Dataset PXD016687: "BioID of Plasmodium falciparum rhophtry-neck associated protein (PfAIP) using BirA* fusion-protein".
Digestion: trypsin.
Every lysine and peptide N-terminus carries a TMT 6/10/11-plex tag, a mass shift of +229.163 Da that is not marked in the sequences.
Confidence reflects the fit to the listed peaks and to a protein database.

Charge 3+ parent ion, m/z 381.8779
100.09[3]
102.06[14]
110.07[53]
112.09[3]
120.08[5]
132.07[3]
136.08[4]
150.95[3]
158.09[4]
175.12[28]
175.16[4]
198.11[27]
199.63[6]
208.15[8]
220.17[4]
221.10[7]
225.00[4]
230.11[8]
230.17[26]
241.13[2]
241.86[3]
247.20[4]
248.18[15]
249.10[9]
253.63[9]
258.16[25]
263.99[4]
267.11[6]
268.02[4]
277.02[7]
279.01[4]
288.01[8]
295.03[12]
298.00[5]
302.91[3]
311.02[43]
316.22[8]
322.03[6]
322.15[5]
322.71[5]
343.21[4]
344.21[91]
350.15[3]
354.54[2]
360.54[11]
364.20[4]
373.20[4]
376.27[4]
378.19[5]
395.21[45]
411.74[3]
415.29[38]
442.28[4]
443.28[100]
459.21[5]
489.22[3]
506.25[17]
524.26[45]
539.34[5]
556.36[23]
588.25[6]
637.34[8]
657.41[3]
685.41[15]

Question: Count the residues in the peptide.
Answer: Its length is 7 residues.

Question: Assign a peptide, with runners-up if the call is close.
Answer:
1. NVLEHM(ox)R | 99%

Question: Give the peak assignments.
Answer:
m/z 102.06: imm E
m/z 110.07: imm H
m/z 112.09: imm R-NH3
m/z 158.09: y(1)-NH3
m/z 175.12: y(1)
m/z 198.11: y(3)-CH4SO++
m/z 230.11: y(3)++
m/z 230.17: cleaved tag
m/z 249.10: internal-EH-H2O
m/z 258.16: y(2)-CH4SO
m/z 267.11: internal-EH
m/z 316.22: a(1)
m/z 322.15: y(2)
m/z 344.21: b(1)
m/z 360.54: prec-CH4SO+++
m/z 395.21: y(3)-CH4SO
m/z 411.74: b(5)++
m/z 415.29: a(2)
m/z 443.28: b(2)
m/z 459.21: y(3)
m/z 524.26: y(4)-CH4SO
m/z 539.34: b(3)-NH3
m/z 556.36: b(3)
m/z 588.25: y(4)
m/z 637.34: y(5)-CH4SO
m/z 657.41: a(4)
m/z 685.41: b(4)